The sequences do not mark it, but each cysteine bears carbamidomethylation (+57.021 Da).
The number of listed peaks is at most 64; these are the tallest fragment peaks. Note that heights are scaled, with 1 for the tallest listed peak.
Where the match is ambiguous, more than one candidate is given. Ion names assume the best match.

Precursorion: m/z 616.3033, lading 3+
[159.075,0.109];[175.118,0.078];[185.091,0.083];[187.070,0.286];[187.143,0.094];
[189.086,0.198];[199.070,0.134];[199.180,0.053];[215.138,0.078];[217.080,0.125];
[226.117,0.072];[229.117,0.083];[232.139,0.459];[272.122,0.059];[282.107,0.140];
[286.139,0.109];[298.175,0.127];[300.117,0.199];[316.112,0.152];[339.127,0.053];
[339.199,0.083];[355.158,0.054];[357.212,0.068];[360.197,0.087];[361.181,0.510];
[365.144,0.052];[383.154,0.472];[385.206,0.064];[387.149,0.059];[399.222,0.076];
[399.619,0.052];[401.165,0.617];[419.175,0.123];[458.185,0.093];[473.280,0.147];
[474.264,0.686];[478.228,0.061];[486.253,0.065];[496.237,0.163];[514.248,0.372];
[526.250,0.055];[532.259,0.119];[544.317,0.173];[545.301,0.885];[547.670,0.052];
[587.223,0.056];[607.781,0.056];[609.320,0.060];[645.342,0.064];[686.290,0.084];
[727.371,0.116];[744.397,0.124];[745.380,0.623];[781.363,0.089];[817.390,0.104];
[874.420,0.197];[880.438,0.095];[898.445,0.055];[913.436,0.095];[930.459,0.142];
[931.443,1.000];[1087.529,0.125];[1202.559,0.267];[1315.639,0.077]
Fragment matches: 159.075 [int GE-CO], 175.118 [y1+], 187.070 [int GE], 187.143 [int TI-CO], 189.086 [a2+], 199.070 [b2-H2O+], 215.138 [int TI], 217.080 [b2+], 229.117 [int ID], 232.139 [y2+], 272.122 [int DGV], 286.139 [int IDG], 300.117 [b3-H2O+], 316.112 [int GEE], 361.181 [y3+], 385.206 [int IDGV], 387.149 [int GEEA], 399.222 [int IIDG], 401.165 [b4-H2O+], 419.175 [b4+], 474.264 [y4+], 514.248 [b5-H2O+], 532.259 [b5+], 545.301 [y5+], 645.342 [b6+], 727.371 [y7-H2O+], 745.380 [y7+], 817.390 [b8+], 874.420 [y8+], 898.445 [b9-H2O+], 913.436 [y9-H2O+], 931.443 [y9+], 1087.529 [y11+], 1202.559 [y12+], 1315.639 [y13+]
Peptide: DTTTIIDGVGEEAAIQ(+0.98)GR (0.98)
PTMs: deamidation on Q16 | Chemical formula: C76H127N21O32 | Measured neutral mass: 1845.888 Da | Order not shown by the fragments: D1-T2, E12-A13

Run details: Proteins were subjected to digestion with trypsin. Recorded with HCD fragmentation (instrument: Orbitrap Fusion Lumos).